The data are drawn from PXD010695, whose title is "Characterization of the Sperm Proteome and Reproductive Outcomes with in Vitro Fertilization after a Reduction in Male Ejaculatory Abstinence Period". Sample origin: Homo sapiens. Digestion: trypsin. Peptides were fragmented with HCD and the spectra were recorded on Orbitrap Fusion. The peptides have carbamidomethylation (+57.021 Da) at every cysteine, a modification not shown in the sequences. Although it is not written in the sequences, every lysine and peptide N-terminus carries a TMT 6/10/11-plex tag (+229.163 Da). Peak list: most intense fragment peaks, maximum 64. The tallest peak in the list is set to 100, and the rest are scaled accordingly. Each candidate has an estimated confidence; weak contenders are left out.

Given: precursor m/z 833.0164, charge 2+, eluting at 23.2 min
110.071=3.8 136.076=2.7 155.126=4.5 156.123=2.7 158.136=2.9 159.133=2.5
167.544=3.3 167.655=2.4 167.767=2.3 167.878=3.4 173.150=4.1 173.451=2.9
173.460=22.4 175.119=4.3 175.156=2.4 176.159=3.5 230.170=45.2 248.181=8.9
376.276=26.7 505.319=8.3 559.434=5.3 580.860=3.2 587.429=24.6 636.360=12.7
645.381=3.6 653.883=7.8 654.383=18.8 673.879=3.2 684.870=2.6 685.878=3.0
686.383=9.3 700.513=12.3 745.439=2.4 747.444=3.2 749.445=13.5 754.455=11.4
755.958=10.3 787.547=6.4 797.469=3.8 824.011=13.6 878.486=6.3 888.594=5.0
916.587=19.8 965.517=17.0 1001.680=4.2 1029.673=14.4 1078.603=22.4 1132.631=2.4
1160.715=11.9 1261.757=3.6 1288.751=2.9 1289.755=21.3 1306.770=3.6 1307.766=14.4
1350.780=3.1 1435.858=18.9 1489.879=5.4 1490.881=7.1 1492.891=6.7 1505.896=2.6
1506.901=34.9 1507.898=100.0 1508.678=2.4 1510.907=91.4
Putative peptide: KLSEIMEK
Confidence in the match: 99%
PTMs: only the fixed ones
Elemental formula: C66[13C]12H136N13[15N]3O20S
Mass error: +1.9 ppm
Intensity explained: 40%
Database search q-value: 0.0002
Protein: Adenylate kinase isoenzyme 1 (AK1, P00568)
Precursor neutral mass: 1664.018 Da
Stretches of unproven order: none
Peak assignments:
230.170  cleaved tag
376.276  y1
505.319  y2
559.434  a1
580.860  b6++
587.429  b1
636.360  y3
645.381  b7++
700.513  b2
749.445  y4
787.547  b3
824.011  precursor-H2O++
878.486  y5
888.594  a4
916.587  b4
965.517  y6
1001.680  a5
1029.673  b5
1078.603  y7
1160.715  b6
1261.757  a7
1289.755  b7